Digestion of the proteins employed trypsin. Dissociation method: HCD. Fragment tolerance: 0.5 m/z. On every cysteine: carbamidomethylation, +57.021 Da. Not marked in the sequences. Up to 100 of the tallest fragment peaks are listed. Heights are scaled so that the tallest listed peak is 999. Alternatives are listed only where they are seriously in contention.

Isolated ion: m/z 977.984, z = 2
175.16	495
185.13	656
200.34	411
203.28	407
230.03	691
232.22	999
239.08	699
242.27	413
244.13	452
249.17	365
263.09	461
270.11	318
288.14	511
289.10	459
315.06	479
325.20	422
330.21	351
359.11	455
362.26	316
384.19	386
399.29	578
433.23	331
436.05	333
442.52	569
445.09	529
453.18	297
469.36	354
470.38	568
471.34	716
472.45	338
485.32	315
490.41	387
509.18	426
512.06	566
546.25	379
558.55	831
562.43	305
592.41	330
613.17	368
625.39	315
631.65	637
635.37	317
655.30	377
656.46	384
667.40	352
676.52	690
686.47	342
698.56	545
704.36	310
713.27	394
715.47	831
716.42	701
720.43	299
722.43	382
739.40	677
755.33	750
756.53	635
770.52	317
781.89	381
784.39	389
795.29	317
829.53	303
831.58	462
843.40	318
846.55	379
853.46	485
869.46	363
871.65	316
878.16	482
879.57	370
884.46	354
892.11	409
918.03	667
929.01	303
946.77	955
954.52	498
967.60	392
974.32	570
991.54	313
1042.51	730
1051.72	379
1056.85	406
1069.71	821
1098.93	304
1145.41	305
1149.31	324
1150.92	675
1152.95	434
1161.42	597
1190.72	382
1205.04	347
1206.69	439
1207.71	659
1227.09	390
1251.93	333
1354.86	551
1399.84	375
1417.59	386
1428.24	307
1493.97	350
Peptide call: NDEQNWVVVDASGVPLGR, 0.99
Modifications: none
Elemental formula: C84H131N25O29
Share of listed intensity explained: 10%
Cleavages seen: 7 of 17
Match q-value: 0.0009
Source protein: Large ribosomal subunit protein uL13 (rplM, Q9RXY1)
Location: 36-53
Measured neutral mass: 1953.953 Da
Stretches of unproven order: N1-E3, Q4-N5, W6-V7, A11-L16
What each peak is:
y1	175.16
y2	232.22
b3	359.11
y8	756.53
b7-17	869.46
y9	871.65
y11	1069.71
y13	1354.86